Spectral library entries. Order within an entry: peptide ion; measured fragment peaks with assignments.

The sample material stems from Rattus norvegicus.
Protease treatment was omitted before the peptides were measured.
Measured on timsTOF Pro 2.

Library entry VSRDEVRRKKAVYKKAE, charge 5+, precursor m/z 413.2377
256.163,"0.09"
319.876,"0.08"
347.191,"0.28" [y_3]
366.437,"0.10"
368.885,"0.10"
375.470,"0.18"
386.240,"0.15"
390.980,"0.13"
406.438,"0.13"
409.632,"0.18" [p-H2O^5]
458.233,"0.39" [b_4]
461.277,"0.31"
462.019,"0.33"
483.267,"0.26"
514.967,"0.21"
535.253,"0.11"
559.281,"0.35" [a_5]
560.275,"0.16" [a_5 isotope]
565.832,"0.15"
566.998,"0.16"
581.296,"0.13"
587.268,"0.95" [b_5]
614.850,"0.09"
632.367,"0.15"
639.371,"0.17"
651.363,"0.11"
675.434,"0.09"
682.850,"0.07"
690.413,"0.14"
698.919,"0.30"
704.448,"0.09"
712.924,"0.15" [b_12++]
778.450,"0.10"
794.446,"0.10" [b_13++]
816.466,"0.13"
825.866,"0.27"
854.160,"0.21"
963.544,"0.25"
973.543,"0.68" [y_16-NH3++]
982.034,"0.44" [y_16++]
1123.581,"0.17"
1254.713,"0.11" [b_10]
1256.746,"0.17"
1281.744,"0.13"
1291.682,"0.24"
1309.651,"0.10"
1374.824,"0.11"
1383.784,"0.08"
1409.847,"0.08"
1424.826,"1.00" [b_12]
1442.906,"0.14"
1475.905,"0.40" [y_12]
1477.746,"0.09"
1487.782,"0.18"
1590.857,"0.16"
1604.927,"0.19" [y_13]
1715.969,"0.25" [b_14]
1719.954,"0.33" [y_14]
1744.941,"0.22"
1897.094,"0.55" [b_16-H2O]
1915.114,"0.68" [b_16]
2016.141,"0.39"
2328.688,"0.41"
3217.850,"0.09"
Reliability: almost certain

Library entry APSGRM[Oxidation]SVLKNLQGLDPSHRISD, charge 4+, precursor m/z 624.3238
397.195,"0.02" [y_7-H2O++]
401.687,"0.02" [b_8++]
458.225,"0.02" [b_9++]
485.273,"0.02"
591.320,"0.04"
602.806,"0.03"
608.321,"0.03" [p-CH4SO++++]
610.291,"0.02" [y_5-NH3]
613.313,"0.02"
620.317,"0.02"
627.314,"0.09" [y_5]
635.844,"0.03" [b_12++]
660.340,"0.02" [y_12-H2O++]
696.345,"0.01" [y_6-H2O]
700.382,"0.02"
703.335,"0.02"
713.415,"0.02"
714.347,"0.11" [y_6]
749.410,"0.02"
769.415,"0.03"
774.375,"0.02"
776.735,"0.02"
787.405,"0.02"
793.370,"0.01" [y_7-H2O]
802.388,"0.03" [b_8]
811.400,"0.45" [y_7]
812.275,"0.01"
844.425,"0.03"
851.453,"0.02"
915.458,"0.05" [b_9]
926.432,"0.11" [y_8]
932.493,"0.01"
934.992,"0.01"
973.522,"0.02"
987.512,"0.01"
1019.486,"0.02"
1065.540,"0.01"
1075.572,"0.05"
1093.599,"0.02" [b_11-CH4SO]
1096.531,"0.04" [y_10]
1207.606,"0.06"
1247.636,"0.15" [p++]
1337.664,"0.04" [y_12]
1349.630,"0.02"
1366.689,"0.02"
1384.724,"0.03"
1440.743,"0.02"
1451.725,"0.09" [y_13]
1455.762,"0.08" [b_14]
1468.733,"0.05"
1515.788,"0.04"
1568.847,"0.02" [b_15]
1579.800,"0.03" [y_14]
1612.825,"0.05"
1619.866,"0.02" [b_16-CH4SO]
1666.830,"0.02" [b_16-NH3]
1683.872,"0.27" [b_16]
1692.858,"0.02" [y_15]
2326.183,"0.11" [y_21]
2359.210,"0.05" [y_22-CH4SO]
2422.218,"0.24"
2431.259,"0.16"
2476.238,"0.12"
2494.265,"1.00" [p]
Reliability: almost certain

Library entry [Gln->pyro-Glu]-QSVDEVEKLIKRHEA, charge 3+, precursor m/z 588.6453
367.154,"0.01"
413.154,"0.01" [b_4]
498.310,"0.01"
522.618,"0.02" [y_13+++]
542.197,"0.01" [b_5]
560.521,"0.01"
573.048,"0.01"
582.970,"0.01" [p-NH3+++]
640.342,"0.02" [y_5]
696.357,"0.01" [b_12-NH3++]
753.432,"0.03" [y_6]
866.512,"0.02" [y_7]
1123.638,"0.05" [y_9]
1132.998,"0.01"
1175.619,"0.16"
1222.711,"0.03" [y_10]
1333.697,"0.01"
1351.752,"0.08" [y_11]
1448.783,"0.02" [y_12-H2O]
1466.776,"0.18" [y_12]
1472.770,"0.04"
1536.768,"0.09"
1565.851,"0.02" [y_13]
1674.866,"0.03" [b_14]
1693.881,"0.02"
1745.891,"0.05"
1763.913,"1.00" [p]
Reliability: almost certain

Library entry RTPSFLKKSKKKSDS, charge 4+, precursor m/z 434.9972
258.152,"0.07" [b_2]
344.227,"0.08" [internal KKS]
381.222,"0.06"
384.229,"0.04"
404.491,"0.05"
408.991,"0.06"
410.158,"0.05"
413.495,"0.06"
414.236,"0.11" [a_4]
419.516,"0.05"
424.221,"0.29" [b_4-H2O]
426.243,"0.15"
432.923,"0.06"
442.235,"0.81" [b_4]
445.247,"0.10" [y_8-H2O++]
472.313,"0.13" [internal KKSK]
486.803,"0.10"
487.198,"0.06"
488.282,"0.07"
509.304,"0.06" [y_9-H2O++]
512.650,"0.06"
522.325,"0.12"
554.213,"0.13"
559.327,"0.06"
560.303,"0.17"
561.308,"0.26" [a_5]
564.295,"0.32" [y_5]
587.350,"0.11" [b_10++]
589.306,"0.49" [b_5]
638.389,"0.05"
640.349,"0.05"
646.294,"0.07"
656.336,"0.05"
669.433,"0.04"
674.381,"0.27" [y_6-H2O]
686.345,"0.05"
692.407,"0.04"
702.388,"0.14" [b_6]
707.953,"0.06"
719.411,"0.08"
773.486,"0.07"
779.418,"0.28" [y_7]
784.462,"0.05"
795.470,"0.08"
802.459,"0.14"
830.465,"0.14" [b_7]
889.512,"0.06" [y_8-H2O]
907.512,"0.43" [y_8]
1018.590,"0.14" [y_9-NH3]
1035.606,"0.68" [y_9]
1045.615,"0.19" [b_9]
1148.681,"0.95" [y_10]
1190.705,"0.10"
1208.728,"0.08"
1278.686,"0.16"
1295.756,"0.59" [y_11]
1382.803,"0.28" [y_12]
1429.790,"0.20"
1517.915,"0.15"
1613.924,"0.12" [b_14-H2O]
1631.945,"0.41" [b_14]
1649.943,"0.32"
1718.978,"0.29"
1736.981,"1.00" [p]
Reliability: almost certain

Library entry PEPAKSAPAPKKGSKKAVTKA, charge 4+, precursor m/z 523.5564
227.140,"0.04"
256.104,"0.03"
401.744,"0.02"
411.202,"0.03"
415.265,"0.04" [internal SKKA]
437.240,"0.03"
445.789,"0.03"
449.908,"0.03"
455.248,"0.03"
469.886,"0.03"
470.960,"0.03" [y_14+++]
471.292,"0.10" [y_5-H2O]
488.793,"0.03"
489.296,"0.11" [y_5]
507.316,"0.04"
535.303,"0.04"
564.342,"0.03" [y_11-H2O++]
590.365,"0.03"
592.688,"0.12"
618.906,"0.03"
622.608,"0.04"
630.041,"0.02"
638.303,"0.02"
661.908,"0.03"
670.917,"0.04"
674.395,"0.02"
695.860,"0.05"
706.439,"0.03"
726.372,"0.02"
732.454,"0.04" [y_15-H2O++]
740.954,"0.03"
741.461,"0.06" [y_15++]
758.953,"0.02"
767.869,"0.02"
825.507,"0.03"
849.024,"0.08" [y_17++]
849.444,"0.02" [b_9]
890.542,"0.04"
933.054,"0.07" [y_19++]
936.382,"0.02"
1017.618,"0.13" [y_10]
1153.703,"0.08"
1193.727,"0.02"
1208.643,"0.04"
1242.770,"0.16" [y_12]
1249.700,"0.06"
1313.808,"0.07" [y_13]
1359.750,"0.05"
1410.864,"0.31" [y_14]
1474.819,"0.04" [b_15]
1550.928,"0.02" [y_16-H2O]
1568.944,"0.21" [y_16]
1678.972,"0.06" [y_17-H2O]
1697.036,"0.06" [y_17]
1740.055,"0.05"
1847.105,"0.18" [y_19-H2O]
1865.100,"1.00" [y_19]
1977.121,"0.05" [y_20-NH3]
1993.172,"0.06"
2020.174,"0.11"
2073.170,"0.12"
2091.194,"0.55" [p]
2411.985,"0.03"
3487.212,"0.02"
Reliability: almost certain

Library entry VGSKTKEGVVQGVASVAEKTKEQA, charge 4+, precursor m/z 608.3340
341.178,"0.13"
421.244,"0.23"
430.241,"0.15"
453.233,"0.15"
487.272,"0.19"
513.287,"0.13"
523.295,"0.15"
536.278,"0.14"
557.292,"0.15"
559.304,"0.17"
571.823,"0.14"
576.295,"0.35" [y_5]
584.313,"0.13"
598.311,"0.55"
601.356,"0.16" [b_6]
614.327,"0.31"
633.339,"0.19"
643.362,"0.14"
661.337,"0.36"
669.348,"0.22"
687.356,"0.36" [y_6-NH3]
703.342,"0.15"
704.381,"0.50" [y_6]
730.404,"0.16" [b_7]
755.419,"0.23" [b_16-NH3++]
787.428,"0.37" [b_8]
791.414,"0.14"
797.444,"0.13"
798.399,"0.38"
815.429,"0.48" [y_7-H2O]
833.430,"0.30" [y_7]
852.468,"0.28"
858.471,"0.50"
886.491,"0.78" [b_9]
904.469,"0.73" [y_8]
957.531,"0.73"
983.531,"0.17"
985.549,"0.28" [b_10]
997.542,"0.19"
1002.516,"0.29"
1002.610,"0.18"
1014.539,"0.15"
1053.533,"0.19"
1054.557,"0.17"
1090.546,"0.47" [y_10]
1154.608,"0.22"
1161.600,"0.57" [y_11]
1170.634,"0.73" [b_12]
1207.138,"0.41"
1215.655,"0.93" [p++]
1269.661,"0.46"
1317.685,"0.66" [y_13]
1319.580,"0.18"
1340.740,"0.44" [b_14]
1409.749,"0.29" [b_15-H2O]
1427.743,"1.00" [b_15]
1445.737,"0.46" [y_14]
1478.788,"0.14"
1541.770,"0.24"
1544.810,"0.29" [y_15]
1644.857,"0.15"
1737.924,"0.16"
1739.960,"0.33"
2430.318,"0.79" [p]
Reliability: almost certain